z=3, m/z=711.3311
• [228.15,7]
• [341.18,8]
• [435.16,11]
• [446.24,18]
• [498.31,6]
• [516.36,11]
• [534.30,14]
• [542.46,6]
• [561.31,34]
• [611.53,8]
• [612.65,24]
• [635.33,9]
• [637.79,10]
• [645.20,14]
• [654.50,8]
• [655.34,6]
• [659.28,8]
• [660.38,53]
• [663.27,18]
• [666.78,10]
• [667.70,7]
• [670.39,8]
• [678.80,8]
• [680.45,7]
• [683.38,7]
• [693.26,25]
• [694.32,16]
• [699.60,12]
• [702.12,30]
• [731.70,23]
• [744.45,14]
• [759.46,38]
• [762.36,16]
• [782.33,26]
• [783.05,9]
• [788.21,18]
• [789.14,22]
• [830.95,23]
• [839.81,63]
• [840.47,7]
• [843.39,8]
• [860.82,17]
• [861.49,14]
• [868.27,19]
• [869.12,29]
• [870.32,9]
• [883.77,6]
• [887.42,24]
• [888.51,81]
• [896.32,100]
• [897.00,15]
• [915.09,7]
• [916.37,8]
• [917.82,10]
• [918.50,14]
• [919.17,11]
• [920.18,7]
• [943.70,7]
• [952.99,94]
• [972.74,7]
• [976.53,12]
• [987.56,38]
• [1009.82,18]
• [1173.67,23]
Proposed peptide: INILDTPGHEDFSEDTYR[Label:13C(6)15N(4)] (confidence 0.99)
Modifications: a heavy SILAC label on R18
Elemental formula: C86[13C]6H136N20[15N]4O34
Monoisotopic mass: 2130.9733 Da
Bond coverage: 8 of 17
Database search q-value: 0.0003
From protein: Peptide chain release factor 3 (prfC, A6QFN0)
Position in protein: 81-98
Precursor neutral mass: 2130.971 Da
Peak annotations: b2 at 228.15, b3 at 341.18, b6 at 670.39, y11^2 at 683.38, y5 at 693.26, y12^2 at 731.70, y6-H2O at 762.36, y13^2 at 782.33, y14-H2O^2 at 830.95, y14^2 at 839.81, y15^2 at 896.32, y16^2 at 952.99, y17^2 at 1009.82

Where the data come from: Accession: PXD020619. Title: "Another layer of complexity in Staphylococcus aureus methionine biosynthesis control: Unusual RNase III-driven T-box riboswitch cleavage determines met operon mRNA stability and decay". The sample was obtained from Staphylococcus aureus subsp. aureus str. Newman. The protease used was trypsin. The technique used to fragment the peptides was CID. Fragments were measured at unit resolution, so match them within 0.5 m/z.